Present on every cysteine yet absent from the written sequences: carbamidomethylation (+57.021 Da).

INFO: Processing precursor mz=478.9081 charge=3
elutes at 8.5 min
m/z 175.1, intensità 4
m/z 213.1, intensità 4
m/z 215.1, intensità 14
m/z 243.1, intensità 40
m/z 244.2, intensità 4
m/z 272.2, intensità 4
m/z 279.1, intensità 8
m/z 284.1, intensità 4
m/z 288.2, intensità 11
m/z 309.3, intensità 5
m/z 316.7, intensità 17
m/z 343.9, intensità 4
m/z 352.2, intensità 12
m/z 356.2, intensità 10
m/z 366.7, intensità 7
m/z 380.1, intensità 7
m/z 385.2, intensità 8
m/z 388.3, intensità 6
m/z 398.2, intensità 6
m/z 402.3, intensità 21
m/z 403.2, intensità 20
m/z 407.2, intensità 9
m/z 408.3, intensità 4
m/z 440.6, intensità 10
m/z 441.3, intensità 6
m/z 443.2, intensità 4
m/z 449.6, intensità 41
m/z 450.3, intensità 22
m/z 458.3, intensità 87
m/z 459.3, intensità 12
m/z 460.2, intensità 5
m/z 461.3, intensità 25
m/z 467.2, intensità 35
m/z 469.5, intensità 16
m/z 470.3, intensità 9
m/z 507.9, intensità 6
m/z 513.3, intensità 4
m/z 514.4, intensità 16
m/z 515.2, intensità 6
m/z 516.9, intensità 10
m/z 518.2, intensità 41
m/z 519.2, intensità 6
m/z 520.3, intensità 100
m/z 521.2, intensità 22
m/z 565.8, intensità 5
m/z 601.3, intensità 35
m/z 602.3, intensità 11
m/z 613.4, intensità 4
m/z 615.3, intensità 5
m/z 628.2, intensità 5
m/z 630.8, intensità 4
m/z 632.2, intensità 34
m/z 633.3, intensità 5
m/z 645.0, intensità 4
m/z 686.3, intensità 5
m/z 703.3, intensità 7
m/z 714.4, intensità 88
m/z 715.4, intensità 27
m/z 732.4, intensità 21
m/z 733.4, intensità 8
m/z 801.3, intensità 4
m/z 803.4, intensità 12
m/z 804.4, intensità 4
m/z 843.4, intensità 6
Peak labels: 175.1 [y1], 288.2 [y2], 403.2 [y3], 518.2 [y4], 632.2 [y5], 316.7 [y5^2+], 703.3 [y6], 352.2 [y6^2+], 458.3 [y8^2+], 407.2 [b3], 520.3 [b4], 309.3 [b5^2+], 732.4 [b6], 366.7 [b6^2+], 803.4 [b7], 402.3 [b7^2+], 516.9 [b9^2+], 630.8 [b11^2+], 385.2 [y3-H2O], 686.3 [y6-NH3], 714.4 [b6-H2O], 519.2 [y4 M+1], 521.2 [b4 M+1], 633.3 [y5 M+1], 715.4 [b6-H2O M+1], 733.4 [b6 M+1], 804.4 [b7 M+1]
Proposed peptides:
1. KFMIPDANDDIR	confident
Modifications: none; Theoretical neutral mass: 1433.6973 Da; Precursor error: +3.6 ppm; Share of listed intensity explained: 59%; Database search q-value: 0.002; Protein: QKR58E-1 (qkr58E-1, O44435); Position in protein: 210-221; Organism: Drosophila melanogaster; Observed mass: 1433.702 Da; Stretches of unproven order: K1-M3

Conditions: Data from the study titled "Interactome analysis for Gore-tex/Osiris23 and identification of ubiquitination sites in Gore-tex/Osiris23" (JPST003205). Biological source: Drosophila melanogaster. Sample conditions: strain: Schneider 2 (S2) cells; material: cultured cells; medium: Sf-900II serum-free medium. Proteins were digested with trypsin. Expect fragment mass errors of up to 0.5 m/z.